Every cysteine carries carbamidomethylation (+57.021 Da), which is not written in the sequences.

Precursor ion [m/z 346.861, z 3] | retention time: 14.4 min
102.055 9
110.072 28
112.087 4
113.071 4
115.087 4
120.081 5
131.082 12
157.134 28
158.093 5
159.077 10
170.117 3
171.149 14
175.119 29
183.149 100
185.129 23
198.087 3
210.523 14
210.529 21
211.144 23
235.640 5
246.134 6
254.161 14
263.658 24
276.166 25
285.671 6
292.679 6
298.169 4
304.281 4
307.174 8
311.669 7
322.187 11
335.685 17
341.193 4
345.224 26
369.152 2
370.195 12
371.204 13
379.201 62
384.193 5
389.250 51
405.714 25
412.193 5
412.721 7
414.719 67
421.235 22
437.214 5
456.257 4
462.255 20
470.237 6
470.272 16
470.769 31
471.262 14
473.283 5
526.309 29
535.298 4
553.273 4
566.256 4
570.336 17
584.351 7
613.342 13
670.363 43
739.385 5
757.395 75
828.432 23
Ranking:
1. PLASGSHLTR [99%]
Share of listed intensity explained: 71%; Cleavages seen: 9 of 9; Species: Homo sapiens; Precursor neutral mass: 1037.561 Da; Order not shown by the fragments: none
Fragment matches: Imm-H 110.072 | Imm-R-NH3 112.087 | internal AS-CO 131.082 | internal LA-CO 157.134 | y1-NH3 158.093 | internal AS 159.077 | y1 175.119 | a2 183.149 | internal LA 185.129 | b2 211.144 | y4 2+ 263.658 | y2 276.166 | y5-H2O 2+ 298.169 | y5 2+ 307.174 | y6 2+ 335.685 | internal SGSH 369.152 | y7-H2O 2+ 370.195 | y7 2+ 379.201 | y3 389.250 | y8-H2O 2+ 405.714 | y8 2+ 414.719 | y9-H2O 2+ 462.255 | y9 2+ 471.262 | y4 526.309 | y5 613.342 | y6 670.363 | y7-H2O 739.385 | y7 757.395 | y8 828.432

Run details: Organism: Homo sapiens. Conditions of this sample: strain: U2OS; material: cells; extract: SUMO-modified peptides enriched; method: Q Exactive HF, unfractionated; fraction: unfractionated. Precursors were fragmented using HCD.